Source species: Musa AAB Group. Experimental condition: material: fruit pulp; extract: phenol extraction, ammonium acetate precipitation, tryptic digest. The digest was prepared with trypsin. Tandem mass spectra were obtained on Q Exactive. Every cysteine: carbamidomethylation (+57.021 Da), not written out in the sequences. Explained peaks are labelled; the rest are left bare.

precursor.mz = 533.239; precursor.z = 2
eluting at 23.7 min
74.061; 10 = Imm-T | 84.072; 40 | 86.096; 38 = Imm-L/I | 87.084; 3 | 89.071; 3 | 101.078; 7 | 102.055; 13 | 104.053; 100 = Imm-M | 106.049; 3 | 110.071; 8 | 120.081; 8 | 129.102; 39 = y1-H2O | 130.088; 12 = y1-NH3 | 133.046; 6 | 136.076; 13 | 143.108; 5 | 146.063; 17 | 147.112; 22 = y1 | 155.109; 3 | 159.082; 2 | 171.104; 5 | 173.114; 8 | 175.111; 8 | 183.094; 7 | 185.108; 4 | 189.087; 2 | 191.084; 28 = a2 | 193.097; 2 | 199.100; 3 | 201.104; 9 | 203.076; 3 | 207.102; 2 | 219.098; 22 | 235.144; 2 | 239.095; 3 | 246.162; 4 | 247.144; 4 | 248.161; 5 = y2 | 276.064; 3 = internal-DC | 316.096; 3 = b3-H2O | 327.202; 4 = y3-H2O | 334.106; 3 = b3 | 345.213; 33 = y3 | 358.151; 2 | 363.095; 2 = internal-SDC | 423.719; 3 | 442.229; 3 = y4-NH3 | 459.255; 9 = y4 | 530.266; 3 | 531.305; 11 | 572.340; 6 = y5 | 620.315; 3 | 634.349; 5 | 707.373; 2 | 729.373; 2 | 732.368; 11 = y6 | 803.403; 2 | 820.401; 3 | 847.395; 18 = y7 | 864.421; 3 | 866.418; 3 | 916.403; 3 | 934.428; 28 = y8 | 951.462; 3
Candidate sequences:
1. MSDCLNPTK	0.99
Molecular formula: C42H72N12O16S2 | Intensity explained: 58% | Bond coverage: 8 of 8 | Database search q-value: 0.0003 | Precursor neutral mass: 1064.463 Da